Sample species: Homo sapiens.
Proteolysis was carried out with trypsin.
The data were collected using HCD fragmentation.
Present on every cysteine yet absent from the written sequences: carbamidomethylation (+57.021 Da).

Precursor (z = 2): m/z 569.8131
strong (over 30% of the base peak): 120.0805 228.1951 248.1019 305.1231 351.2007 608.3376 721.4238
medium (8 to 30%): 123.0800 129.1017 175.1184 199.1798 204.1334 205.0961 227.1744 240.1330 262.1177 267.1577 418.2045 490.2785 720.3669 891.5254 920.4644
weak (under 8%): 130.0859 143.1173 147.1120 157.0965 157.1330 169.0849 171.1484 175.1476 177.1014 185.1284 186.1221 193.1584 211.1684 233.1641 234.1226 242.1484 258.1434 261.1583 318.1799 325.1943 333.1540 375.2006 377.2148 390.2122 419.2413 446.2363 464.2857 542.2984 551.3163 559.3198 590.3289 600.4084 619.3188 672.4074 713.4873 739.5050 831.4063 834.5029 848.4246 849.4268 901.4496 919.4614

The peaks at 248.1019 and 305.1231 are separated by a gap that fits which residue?
The peaks are 57.0212 apart, matching glycine (G) with residue mass 57.0215.

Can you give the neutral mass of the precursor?
By the relation M = (m/z − 1.00728) × 2, M is 1137.612 Da.

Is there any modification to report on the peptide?
Yes. The peptide carries the following: carbamylation on the N-terminus.

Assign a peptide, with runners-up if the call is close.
{"[+43.0058]-GFGLLGSIFGK": "99%"}

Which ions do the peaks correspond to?
120.08 Imm-F | 129.10 y(1)-H2O | 130.09 y(1)-NH3 | 147.11 y(1) | 177.10 internal FG-CO | 186.12 y(2)-H2O | 199.18 internal LL-CO | 204.13 y(2) | 205.10 internal FG | 227.17 internal LL | 233.16 internal IF-CO | 240.13 internal LGS-H2O | 248.10 b(2) | 258.14 internal LGS | 261.16 internal IF | 267.16 y(5)-H2O²⁺ | 305.12 b(3) | 318.18 internal FGL | 351.20 y(3) | 390.21 a(4) | 418.20 b(4) | 464.29 y(4) | 551.32 y(5) | 590.33 y(6)-H2O | 608.34 y(6) | 721.42 y(7) | 834.50 y(8) | 891.53 y(9)

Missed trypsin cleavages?
Count: 0.

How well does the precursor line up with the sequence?
We calculate m/z 569.8164, so the error is -5.8 ppm.

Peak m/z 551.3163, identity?
The signal at m/z 551.3163 corresponds to y(5), namely the last 5 residues (SIFGK), charge 1+.